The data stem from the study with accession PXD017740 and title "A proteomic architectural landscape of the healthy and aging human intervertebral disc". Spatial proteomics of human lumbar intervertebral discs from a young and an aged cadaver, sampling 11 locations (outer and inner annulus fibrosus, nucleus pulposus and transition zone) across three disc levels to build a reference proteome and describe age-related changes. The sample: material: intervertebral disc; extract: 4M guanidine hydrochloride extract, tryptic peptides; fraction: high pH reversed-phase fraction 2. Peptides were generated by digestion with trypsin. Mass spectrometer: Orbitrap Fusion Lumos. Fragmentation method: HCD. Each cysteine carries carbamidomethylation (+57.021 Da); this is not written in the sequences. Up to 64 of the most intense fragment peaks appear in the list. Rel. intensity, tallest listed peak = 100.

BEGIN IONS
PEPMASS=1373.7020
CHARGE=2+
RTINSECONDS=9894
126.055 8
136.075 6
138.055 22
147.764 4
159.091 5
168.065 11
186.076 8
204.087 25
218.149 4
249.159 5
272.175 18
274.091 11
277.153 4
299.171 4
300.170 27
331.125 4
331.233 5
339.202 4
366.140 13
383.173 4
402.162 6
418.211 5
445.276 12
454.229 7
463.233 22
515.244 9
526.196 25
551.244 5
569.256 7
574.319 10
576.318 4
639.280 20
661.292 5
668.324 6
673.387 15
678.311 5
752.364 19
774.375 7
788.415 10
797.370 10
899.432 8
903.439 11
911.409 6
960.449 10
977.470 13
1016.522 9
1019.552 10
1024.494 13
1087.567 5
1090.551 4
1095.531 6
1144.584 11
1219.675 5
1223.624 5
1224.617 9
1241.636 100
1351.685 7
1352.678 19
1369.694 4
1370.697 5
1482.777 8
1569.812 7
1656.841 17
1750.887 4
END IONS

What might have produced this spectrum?
WLYLSENALSSLQPGALDDVENLAK (prob. 99%)

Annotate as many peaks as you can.
218.149 y2+, 331.233 y3+, 445.276 y4+, 574.319 y5+, 673.387 y6+, 788.415 y7+, 903.439 y8+, 1016.522 y9+, 1087.567 y10+, 1144.584 y11+, 1241.636 y12+, 1369.694 y13+, 1482.777 y14+, 1569.812 y15+, 1656.841 y16+, 300.170 b2+, 463.233 b3+, 576.318 b4+, 977.470 b8+, 1090.551 b9+, 1223.624 y12-H2O+, 1224.617 y12-NH3+, 1351.685 y13-H2O+, 1352.678 y13-NH3+, 774.375 b6-H2O+, 960.449 b8-NH3+, 272.175 a2+, 249.159 int. LY-CO, 277.153 int. LY, 299.171 int. NAL, 331.125 int. SEN, 339.202 int. LQP, 402.162 int. SENA, 454.229 int. PGALD, 569.256 int. PGALDD, 136.075 immonium Y, 159.091 immonium W, 1370.697 y13+ iso1

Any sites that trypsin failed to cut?
No site was missed.

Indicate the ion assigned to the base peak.
Identity of m/z 1241.636: y12+ - the last 12 residues (PGALDDVENLAK), charge 1+.

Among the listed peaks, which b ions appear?
b2, b3, b4, b8 and b9.